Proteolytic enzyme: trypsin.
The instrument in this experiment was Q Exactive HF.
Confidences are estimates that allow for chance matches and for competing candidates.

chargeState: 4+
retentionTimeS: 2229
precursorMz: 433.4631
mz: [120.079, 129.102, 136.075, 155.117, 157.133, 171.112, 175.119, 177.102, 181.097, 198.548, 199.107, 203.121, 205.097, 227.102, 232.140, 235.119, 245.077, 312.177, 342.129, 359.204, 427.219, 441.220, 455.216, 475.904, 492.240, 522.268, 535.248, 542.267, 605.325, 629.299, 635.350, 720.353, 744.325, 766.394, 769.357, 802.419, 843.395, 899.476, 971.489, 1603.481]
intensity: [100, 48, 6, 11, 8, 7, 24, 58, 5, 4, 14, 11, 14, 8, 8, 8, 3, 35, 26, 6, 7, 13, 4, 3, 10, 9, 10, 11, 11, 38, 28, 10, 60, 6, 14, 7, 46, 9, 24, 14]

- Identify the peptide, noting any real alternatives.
  GFTPEDIKVDSTEHR (very strong, 99%)

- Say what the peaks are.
  immonium F 120.079, y6 744.325, a2 177.102, y7 843.395, y5 629.299, y2 312.177, int. PED 342.129, y1 175.119, y8 971.489, int. TP 199.107, b2 205.097, y3 441.220, y4 542.267, int. PE 227.102, int. TP-28 171.112, int. TP-18 181.097, int. PEDI 455.216, int. ED 245.077, y12(3+) 475.904
Apparently also in the isolation window: VMLYPSR (2+, m/z 433.23): y3 359.204, y4 522.268, y5 635.350, y6 766.394